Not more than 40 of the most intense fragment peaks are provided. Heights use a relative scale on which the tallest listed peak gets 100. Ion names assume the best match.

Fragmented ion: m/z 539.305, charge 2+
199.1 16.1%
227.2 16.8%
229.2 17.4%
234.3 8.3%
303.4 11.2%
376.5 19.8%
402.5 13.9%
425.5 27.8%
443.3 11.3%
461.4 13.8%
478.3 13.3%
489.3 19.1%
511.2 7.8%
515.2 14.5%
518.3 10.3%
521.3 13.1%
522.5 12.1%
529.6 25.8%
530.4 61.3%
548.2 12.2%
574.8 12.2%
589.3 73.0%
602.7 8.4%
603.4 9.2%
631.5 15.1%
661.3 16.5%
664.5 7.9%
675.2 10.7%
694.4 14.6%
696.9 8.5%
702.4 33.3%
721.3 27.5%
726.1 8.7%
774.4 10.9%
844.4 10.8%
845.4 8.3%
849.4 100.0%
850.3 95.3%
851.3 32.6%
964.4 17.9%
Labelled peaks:
- 229.2: b2
- 234.3: y2
- 425.5: y7^2
- 489.3: b4
- 530.4: prec-H2O^2
- 589.3: y5
- 603.4: b5
- 702.4: y6
- 844.4: b7
- 849.4: y7
- 964.4: y8
Shortlist:
- IDFINQLSK [90%]
Share of listed intensity explained: 44%
Bond coverage: 6 of 8
Source protein: hydroxymethylglutaryl-CoA lyase (BEMITA_LOCUS8206, A0A9P0AC32)
Residues: 63-71
Precursor neutral mass: 1076.595 Da
Order not fixed by the main ion series: Q6-L7, S8-K9

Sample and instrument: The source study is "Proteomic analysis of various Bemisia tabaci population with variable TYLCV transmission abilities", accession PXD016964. This sample is of Bemisia tabaci origin. Protease: trypsin. The measurements were made on LTQ Orbitrap Velos. Fragment m/z values are accurate only to about 0.5.